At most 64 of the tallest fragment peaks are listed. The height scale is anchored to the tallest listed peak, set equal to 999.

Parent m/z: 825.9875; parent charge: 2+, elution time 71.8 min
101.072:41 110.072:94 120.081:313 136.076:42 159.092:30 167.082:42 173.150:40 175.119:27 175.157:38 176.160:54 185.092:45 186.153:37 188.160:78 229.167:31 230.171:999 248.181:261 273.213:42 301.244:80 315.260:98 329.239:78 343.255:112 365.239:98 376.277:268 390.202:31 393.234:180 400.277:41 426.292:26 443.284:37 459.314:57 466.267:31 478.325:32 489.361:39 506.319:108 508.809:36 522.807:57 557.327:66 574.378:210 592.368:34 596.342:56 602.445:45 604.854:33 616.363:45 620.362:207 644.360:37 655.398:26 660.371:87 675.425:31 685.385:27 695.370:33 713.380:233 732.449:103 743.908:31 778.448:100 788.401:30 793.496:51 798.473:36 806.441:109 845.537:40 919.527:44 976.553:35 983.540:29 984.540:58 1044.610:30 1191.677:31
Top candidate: [TMT6plex]-YLNWIGTPTK[TMT6plex] 99%
Modifications: a TMT 6/10/11-plex tag on the N-terminus and a TMT 6/10/11-plex tag on K10 | Theoretical neutral mass: 1649.9547 Da | Mass error: +3.5 ppm | Bonds covered: 8 of 9 | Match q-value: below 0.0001 | From protein: 6-phosphofructo-2-kinase/fructose-2,6-bisphosphatase 1 (Pfkfb1, P70266) | Position in protein: 65-74 | Species: Mus musculus | Neutral mass: 1649.960 Da | Stretches of unproven order: P8-T9
Fragment annotation:
imm Y	136.08
imm W	159.09
cleaved tag	230.17
a1	365.24
y1	376.28
b1	393.23
y2-H2O	459.31
a2	478.33
b2	506.32
y3	574.38
a3	592.37
b3	620.36
y4	675.43
y5	732.45
a4	778.45
b4	806.44
y6	845.54
b5	919.53
b6	976.55

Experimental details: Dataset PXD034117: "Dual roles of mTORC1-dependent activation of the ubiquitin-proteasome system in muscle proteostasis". Sample source (organism): Mus musculus. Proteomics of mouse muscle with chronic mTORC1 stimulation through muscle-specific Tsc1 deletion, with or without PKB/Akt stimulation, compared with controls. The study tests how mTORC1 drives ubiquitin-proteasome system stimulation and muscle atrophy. Sample conditions: material: skeletal muscle. The digest was prepared with trypsin. The instrument in this experiment was Q Exactive HF.